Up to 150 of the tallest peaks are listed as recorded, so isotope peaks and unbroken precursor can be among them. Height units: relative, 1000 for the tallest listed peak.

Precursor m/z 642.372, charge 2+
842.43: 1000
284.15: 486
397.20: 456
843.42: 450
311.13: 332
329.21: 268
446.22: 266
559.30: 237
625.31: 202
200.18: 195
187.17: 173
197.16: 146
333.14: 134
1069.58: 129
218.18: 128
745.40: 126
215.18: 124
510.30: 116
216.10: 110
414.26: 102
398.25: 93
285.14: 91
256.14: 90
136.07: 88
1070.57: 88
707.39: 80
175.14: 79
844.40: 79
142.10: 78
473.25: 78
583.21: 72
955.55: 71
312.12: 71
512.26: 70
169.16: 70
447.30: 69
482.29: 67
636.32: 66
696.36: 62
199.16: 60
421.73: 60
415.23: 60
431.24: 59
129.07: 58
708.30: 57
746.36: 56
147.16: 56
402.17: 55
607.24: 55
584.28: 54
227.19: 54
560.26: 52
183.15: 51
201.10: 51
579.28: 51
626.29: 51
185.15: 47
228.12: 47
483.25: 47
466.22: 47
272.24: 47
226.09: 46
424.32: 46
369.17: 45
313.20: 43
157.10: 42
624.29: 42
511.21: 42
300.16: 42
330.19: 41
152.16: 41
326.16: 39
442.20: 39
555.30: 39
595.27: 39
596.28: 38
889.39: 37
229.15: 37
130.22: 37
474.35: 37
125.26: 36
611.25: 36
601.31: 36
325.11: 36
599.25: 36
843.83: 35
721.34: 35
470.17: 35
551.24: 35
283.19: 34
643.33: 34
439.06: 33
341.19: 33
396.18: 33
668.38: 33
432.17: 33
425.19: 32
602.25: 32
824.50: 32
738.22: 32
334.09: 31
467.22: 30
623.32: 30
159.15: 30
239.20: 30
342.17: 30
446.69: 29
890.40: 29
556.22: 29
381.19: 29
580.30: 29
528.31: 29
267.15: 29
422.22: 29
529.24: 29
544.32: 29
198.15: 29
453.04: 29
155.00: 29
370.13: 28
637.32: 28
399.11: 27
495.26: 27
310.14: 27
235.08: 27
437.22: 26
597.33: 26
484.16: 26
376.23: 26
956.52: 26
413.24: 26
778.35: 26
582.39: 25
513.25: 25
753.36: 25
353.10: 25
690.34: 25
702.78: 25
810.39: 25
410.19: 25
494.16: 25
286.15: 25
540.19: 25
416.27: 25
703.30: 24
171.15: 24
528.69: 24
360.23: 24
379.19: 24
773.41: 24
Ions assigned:
| m/z | ion |
|---|---|
| 147.16 | y1 +K |
| 218.18 | y2 +A |
| 333.14 | y3 +D |
| 446.22 | y4 +I |
| 559.30 | y5 +I |
| 745.40 | y6 +W |
| 842.43 | y7 +P |
| 955.55 | y8 +L |
| 1069.58 | y9 +N |
| 215.18 | b2 +LT |
| 329.21 | b3 +N |
| 442.20 | b4 +L |
| 200.18 | y2-H2O |
| 197.16 | b2-H2O |
| 311.13 | b3-H2O |
| 424.32 | b4-H2O |
| 707.39 | b6-H2O |
| 187.17 | a2 |
| 414.26 | a4 |
| 159.15 | W immonium |
| 560.26 | y5 isotope |
| 746.36 | y6 isotope |
| 843.42 | y7 isotope |
| 956.52 | y8 isotope |
| 1070.57 | y9 isotope |
Plausible peptides:
- LTNLPWIIDAK, probability 99%
PTMs: none
Formula: C61H98N14O16
Intensity explained: 41%
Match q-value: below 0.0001
Protein match: Glucokinase (glk, Q117X6)
Location: 87-97
Neutral mass: 1282.729 Da
Residues whose order the peaks leave open: L1-T2

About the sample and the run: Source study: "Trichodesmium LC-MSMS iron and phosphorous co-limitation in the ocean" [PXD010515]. The sample originates from Trichodesmium erythraeum IMS101. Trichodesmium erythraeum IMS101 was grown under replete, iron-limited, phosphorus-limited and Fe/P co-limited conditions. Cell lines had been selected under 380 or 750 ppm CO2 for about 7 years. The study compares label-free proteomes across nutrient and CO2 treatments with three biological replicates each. Sample conditions: strain: IMS101. For digestion, trypsin was used. Measurements were performed with Orbitrap Fusion as the instrument. Fragment tolerance: 0.5 m/z.